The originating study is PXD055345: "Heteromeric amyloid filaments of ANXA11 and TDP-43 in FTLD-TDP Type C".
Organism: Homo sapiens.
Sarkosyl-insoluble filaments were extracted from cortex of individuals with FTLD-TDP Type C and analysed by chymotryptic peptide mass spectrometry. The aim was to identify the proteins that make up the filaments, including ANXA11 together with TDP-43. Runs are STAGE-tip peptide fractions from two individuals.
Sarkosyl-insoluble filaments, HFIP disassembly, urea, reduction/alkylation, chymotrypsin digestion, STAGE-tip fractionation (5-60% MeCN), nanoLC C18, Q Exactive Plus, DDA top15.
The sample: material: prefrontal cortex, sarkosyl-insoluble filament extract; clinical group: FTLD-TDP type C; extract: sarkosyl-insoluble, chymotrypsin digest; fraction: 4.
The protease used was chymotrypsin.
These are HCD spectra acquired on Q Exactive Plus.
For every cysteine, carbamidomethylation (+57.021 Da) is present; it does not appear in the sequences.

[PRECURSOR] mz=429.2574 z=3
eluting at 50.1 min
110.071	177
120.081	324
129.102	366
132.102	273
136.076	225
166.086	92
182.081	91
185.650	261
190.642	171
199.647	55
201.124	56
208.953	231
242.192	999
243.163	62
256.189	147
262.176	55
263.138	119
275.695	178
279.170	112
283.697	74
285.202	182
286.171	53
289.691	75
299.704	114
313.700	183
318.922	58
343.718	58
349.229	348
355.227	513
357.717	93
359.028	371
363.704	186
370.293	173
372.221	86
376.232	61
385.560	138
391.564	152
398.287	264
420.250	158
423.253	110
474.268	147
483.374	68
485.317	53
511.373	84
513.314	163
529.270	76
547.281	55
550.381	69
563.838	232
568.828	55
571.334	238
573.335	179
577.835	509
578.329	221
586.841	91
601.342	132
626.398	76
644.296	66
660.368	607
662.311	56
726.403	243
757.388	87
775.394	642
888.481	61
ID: RKIIDSVRGEL [99%]
Modifications: none
Monoisotopic mass: 1284.7514 Da
Mass error: -0.8 ppm
Explained intensity: 36%
Bonds covered: 8 of 10
Taxon: Homo sapiens
Neutral mass: 1284.750 Da
Residues the ladder does not order: R1-K2, R8-G9
What each peak is:
y1 132.102
y4 474.268
y5 573.335
y6 660.368
y7 775.394
y8 888.481
b2 285.202
b3 398.287
b3++ 199.647
b4 511.373
b4++ 256.189
b5 626.398
b5++ 313.700
b9++ 513.314
b10++ 577.835
y7-H2O 757.388
b3-H2O++ 190.642
b10-H2O++ 568.828
a3 370.293
a4 483.374
parent-H2O+++ 423.253